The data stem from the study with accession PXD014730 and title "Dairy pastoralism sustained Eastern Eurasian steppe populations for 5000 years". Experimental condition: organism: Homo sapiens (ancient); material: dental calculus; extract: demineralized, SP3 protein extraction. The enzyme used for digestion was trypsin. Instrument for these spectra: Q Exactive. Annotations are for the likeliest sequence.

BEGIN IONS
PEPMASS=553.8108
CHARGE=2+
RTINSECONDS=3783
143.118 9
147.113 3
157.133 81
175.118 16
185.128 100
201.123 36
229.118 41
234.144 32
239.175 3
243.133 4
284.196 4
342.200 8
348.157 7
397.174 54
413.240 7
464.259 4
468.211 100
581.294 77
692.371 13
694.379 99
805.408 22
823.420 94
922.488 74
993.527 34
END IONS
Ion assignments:
- y1, 147.11
- y2, 234.14
- y3, 397.17
- y4, 468.21
- y5, 581.29
- y6, 694.38
- y7, 823.42
- y8, 922.49
- y9, 993.53
- b2, 185.13
- b3, 284.20
- b4, 413.24
- y7-H2O, 805.41
- a2, 157.13
- internal VE-CO, 201.12
- internal VE, 229.12
- internal EL, 243.13
- internal VEL, 342.20
- internal LAM[Dioxidation], 348.16
Possible sequences:
1. LAVELLAM[Dioxidation]SK - about even, 60%
2. IAVELLAM[Dioxidation]SK - less likely, 30%
Leucine and isoleucine cannot be told apart here.
Measured neutral mass: 1105.607 Da